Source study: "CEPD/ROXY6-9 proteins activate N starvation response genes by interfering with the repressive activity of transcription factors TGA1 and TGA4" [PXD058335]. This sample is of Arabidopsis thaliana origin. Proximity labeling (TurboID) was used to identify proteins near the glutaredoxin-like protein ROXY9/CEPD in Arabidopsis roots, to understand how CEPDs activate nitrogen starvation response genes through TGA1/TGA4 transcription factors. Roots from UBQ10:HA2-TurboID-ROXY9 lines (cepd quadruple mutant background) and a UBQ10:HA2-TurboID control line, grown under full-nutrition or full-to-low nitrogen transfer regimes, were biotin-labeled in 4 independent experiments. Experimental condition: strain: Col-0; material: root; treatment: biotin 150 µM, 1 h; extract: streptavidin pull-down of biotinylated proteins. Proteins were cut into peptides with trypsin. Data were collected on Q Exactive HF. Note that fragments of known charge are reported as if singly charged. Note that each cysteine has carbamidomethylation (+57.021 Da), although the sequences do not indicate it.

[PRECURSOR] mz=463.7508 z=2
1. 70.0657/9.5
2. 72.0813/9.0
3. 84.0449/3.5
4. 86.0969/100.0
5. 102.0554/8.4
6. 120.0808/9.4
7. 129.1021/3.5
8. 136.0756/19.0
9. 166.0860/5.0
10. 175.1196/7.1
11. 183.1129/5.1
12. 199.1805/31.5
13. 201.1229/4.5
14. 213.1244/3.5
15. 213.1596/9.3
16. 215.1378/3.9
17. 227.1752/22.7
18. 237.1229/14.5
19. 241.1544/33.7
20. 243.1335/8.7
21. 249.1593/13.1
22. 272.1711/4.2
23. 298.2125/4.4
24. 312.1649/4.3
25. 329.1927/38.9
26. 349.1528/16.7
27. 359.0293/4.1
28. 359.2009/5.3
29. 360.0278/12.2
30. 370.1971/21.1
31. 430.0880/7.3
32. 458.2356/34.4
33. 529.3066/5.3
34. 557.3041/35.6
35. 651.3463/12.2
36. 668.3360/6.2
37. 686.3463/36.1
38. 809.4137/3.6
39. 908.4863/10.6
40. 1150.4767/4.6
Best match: [Formyl]-VIEVEGPR, 0.80 or none of these, 0.20
Neutral mass: 925.487 Da
Peaks accounted for: 70.0657 -> immonium P; 72.0813 -> immonium V; 84.0449 -> immonium E-H2O; 86.0969 -> immonium L/I; 102.0554 -> immonium E; 175.1196 -> y1; 213.1596 -> a2; 215.1378 -> int(IE-CO); 241.1544 -> b2; 243.1335 -> int(IE); 272.1711 -> y2; 312.1649 -> y3-NH3; 329.1927 -> y3; 370.1971 -> b3; 458.2356 -> y4; 557.3041 -> y5; 668.3360 -> y6-H2O; 686.3463 -> y6